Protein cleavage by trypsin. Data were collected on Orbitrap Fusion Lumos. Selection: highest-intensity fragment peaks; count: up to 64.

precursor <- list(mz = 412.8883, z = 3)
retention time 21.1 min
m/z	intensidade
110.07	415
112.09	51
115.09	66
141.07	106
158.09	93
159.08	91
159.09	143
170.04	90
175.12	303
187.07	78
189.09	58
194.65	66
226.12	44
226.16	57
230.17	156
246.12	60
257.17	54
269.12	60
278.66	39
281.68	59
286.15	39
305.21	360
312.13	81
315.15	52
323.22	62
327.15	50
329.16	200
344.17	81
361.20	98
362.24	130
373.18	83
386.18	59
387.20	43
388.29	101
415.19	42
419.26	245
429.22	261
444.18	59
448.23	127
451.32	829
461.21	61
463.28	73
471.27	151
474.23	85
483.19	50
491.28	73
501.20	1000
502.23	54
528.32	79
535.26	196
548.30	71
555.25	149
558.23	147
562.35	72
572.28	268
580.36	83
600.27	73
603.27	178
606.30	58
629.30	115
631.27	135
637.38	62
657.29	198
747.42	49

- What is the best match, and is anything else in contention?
  GDRGDVGEK[TMTpro] 99%

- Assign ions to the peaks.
  112.09: R-NH3 immonium
226.16: y1^2
281.68: y2-H2O^2
305.21: whole tag
312.13: b3-NH3
329.16: b3
386.18: b4
444.18: internal DRGD
451.32: y1
483.19: b5-H2O
501.20: b5
562.35: y2-H2O
572.28: a6
580.36: y2
600.27: b6
629.30: a7
637.38: y3
657.29: b7

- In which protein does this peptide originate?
  Collagen alpha-1(II) chain (Col2a1, P28481), residues 765 to 773.

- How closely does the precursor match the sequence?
  That is an error of 0.0 ppm, since the calculated m/z is 412.8883.

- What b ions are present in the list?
  b3, b4, b5, b6 and b7.

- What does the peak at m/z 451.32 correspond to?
  Ion y1 is the peak at m/z 451.32: the last residue (K), charge 1+.